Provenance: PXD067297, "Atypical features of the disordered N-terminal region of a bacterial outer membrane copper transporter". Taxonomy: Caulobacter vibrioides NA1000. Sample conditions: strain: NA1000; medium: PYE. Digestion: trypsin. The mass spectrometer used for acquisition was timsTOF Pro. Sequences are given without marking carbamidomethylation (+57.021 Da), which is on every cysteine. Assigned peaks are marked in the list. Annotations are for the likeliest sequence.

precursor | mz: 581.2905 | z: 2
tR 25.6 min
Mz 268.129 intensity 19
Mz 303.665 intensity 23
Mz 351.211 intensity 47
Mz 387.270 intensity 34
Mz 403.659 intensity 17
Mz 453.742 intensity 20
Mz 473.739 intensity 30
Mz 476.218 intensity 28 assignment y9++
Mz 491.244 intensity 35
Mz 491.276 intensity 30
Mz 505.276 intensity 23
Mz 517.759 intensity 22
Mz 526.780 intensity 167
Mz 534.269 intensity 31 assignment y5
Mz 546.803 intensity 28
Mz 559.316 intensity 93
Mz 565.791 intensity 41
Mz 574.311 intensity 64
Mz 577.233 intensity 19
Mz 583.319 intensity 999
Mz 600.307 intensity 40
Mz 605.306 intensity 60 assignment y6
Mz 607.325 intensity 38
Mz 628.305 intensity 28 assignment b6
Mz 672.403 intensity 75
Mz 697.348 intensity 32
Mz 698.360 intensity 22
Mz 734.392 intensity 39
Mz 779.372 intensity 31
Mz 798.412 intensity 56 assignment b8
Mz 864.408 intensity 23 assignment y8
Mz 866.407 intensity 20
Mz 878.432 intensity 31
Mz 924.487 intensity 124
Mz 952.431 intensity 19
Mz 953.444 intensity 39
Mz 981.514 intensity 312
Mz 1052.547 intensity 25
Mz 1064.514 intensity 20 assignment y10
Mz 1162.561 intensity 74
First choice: PLSCVALGCGK - 90%
Elemental formula: C48H84N14O15S2
Calculated monoisotopic mass: 1160.5682 Da
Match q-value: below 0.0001
Species: Caulobacter vibrioides
Measured neutral mass: 1160.566 Da
Specificity: one end was not made by the enzyme
Residues whose order the peaks leave open: C4-V5, L7-G8, C9-K11